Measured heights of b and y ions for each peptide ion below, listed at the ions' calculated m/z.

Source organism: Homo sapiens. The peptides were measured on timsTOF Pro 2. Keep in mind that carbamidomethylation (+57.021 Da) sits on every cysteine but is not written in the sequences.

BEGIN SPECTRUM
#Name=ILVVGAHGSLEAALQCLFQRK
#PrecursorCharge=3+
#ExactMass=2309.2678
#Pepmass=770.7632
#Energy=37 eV
Product m/z,relative abundance,Ion
1363.715,0.232,y11
1234.672,0.364,y10
1218.684,0.329,b13
1163.635,0.161,y9
1147.647,0.218,b12
1099.099,0.325,y20^2
1092.598,0.207,y8
1076.610,0.143,b11
1042.557,0.743,y19^2
1004.538,0.257,b19^2
993.023,1.000,y18^2
979.514,0.489,y7
947.567,0.114,b10
943.489,0.575,y17^2
914.978,0.379,y16^2
879.459,0.307,y15^2
851.456,0.232,y6
834.483,0.254,b9
810.930,0.486,y14^2
810.432,0.346,b16^2
782.419,0.421,y13^2
747.451,0.443,b8
730.417,0.225,b15^2
691.425,0.532,y5
690.430,0.371,b7
682.361,0.357,y11^2
666.388,0.325,b14^2
617.840,0.457,y10^2
609.846,0.411,b13^2
578.341,0.218,y4
574.327,0.411,b12^2
553.371,0.171,b6
546.803,0.325,y8^2
490.261,0.357,y7^2
431.272,0.311,y3
425.312,0.146,b4
326.244,0.839,b3
303.214,0.364,y2
227.175,0.382,b2
END SPECTRUM

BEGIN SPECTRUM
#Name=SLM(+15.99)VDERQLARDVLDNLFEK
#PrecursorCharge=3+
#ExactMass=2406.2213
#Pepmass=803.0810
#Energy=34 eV
Product m/z,relative abundance,Ion
1315.679,0.771,b11
1066.544,0.960,b18^2
993.010,0.362,b17^2
977.530,0.504,y8
975.456,0.551,b8
936.468,1.000,b16^2
923.495,0.819,y15^2
879.446,0.527,b15^2
765.391,0.795,b13^2
715.856,0.842,b12^2
650.351,0.622,y5
562.254,0.740,b5
423.224,0.716,y3
END SPECTRUM

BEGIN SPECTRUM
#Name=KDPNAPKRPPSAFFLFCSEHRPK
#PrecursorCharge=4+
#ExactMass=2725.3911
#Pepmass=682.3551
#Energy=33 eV
Product m/z,relative abundance,Ion
1406.754,0.344,b13
1320.652,0.298,y10
1193.615,0.316,y20^2
1173.583,0.381,y9
1136.594,0.414,y19^2
1101.075,0.391,y18^2
1095.544,0.558,b19^2
1060.499,0.284,y8
1031.022,0.177,b18^2
988.502,0.377,y16^2
987.506,0.544,b17^2
913.431,0.879,y7
910.451,0.512,y15^2
907.511,0.186,b8
907.491,0.437,b16^2
861.925,0.428,y14^2
833.957,0.600,b15^2
777.415,0.447,b14^2
769.882,0.377,y12^2
753.400,1.000,y6
751.410,0.447,b7
703.881,0.400,b13^2
666.368,0.842,y5
660.830,0.656,y10^2
630.346,0.428,b12^2
594.828,0.116,b11^2
537.326,0.595,y4
530.753,0.637,y8^2
526.262,0.414,b5
457.219,0.470,y7^2
455.225,0.591,b4
454.259,0.591,b8^2
400.267,0.177,y3
377.204,0.428,y6^2
341.182,0.498,b3
333.688,0.051,y5^2
269.166,0.619,y4^2
244.166,0.814,y2
244.129,0.674,b2
END SPECTRUM

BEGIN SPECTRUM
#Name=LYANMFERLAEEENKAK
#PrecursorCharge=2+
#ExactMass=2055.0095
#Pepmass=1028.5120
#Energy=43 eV
Product m/z,relative abundance,Ion
1338.651,0.698,b11
1209.609,0.677,b10
1187.638,0.094,y10
1031.537,0.823,y9
718.373,0.542,y6
589.330,0.938,y5
460.288,0.958,y4
277.155,1.000,b2
END SPECTRUM

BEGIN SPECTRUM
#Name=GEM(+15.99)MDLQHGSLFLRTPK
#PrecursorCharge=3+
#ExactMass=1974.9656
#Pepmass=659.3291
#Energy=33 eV
Product m/z,relative abundance,Ion
1155.663,0.278,y10
1018.604,0.085,y9
1015.397,0.206,b9
961.583,0.507,y8
915.437,0.565,b16^2
895.458,0.422,y15^2
874.551,0.229,y7
821.940,1.000,y14^2
821.317,0.229,b7
761.467,0.466,y6
756.420,0.386,y13^2
698.907,0.498,y12^2
614.398,0.184,y5
578.335,0.439,y10^2
334.107,0.350,b3
244.166,0.309,y2
END SPECTRUM

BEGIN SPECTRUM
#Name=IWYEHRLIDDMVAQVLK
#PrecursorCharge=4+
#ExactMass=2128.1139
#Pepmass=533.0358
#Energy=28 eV
Product m/z,relative abundance,Ion
1642.805,0.059,b13
1472.699,0.054,b11
1341.659,0.157,b10
1018.524,0.011,y9
998.521,0.063,b7
915.483,0.064,y15^2
885.437,0.045,b6
833.951,0.152,y14^2
788.470,0.073,y7
786.387,0.310,b12^2
736.853,0.080,b11^2
729.336,0.084,b5
671.333,1.000,b10^2
657.429,0.331,y6
613.819,0.051,b9^2
592.277,0.058,b4
558.361,0.633,y5
556.306,0.165,b8^2
499.764,0.211,b7^2
487.324,0.164,y4
463.234,0.178,b3
443.222,0.137,b6^2
359.265,0.143,y3
329.218,0.188,y6^2
300.171,0.142,b2
260.197,0.134,y2
END SPECTRUM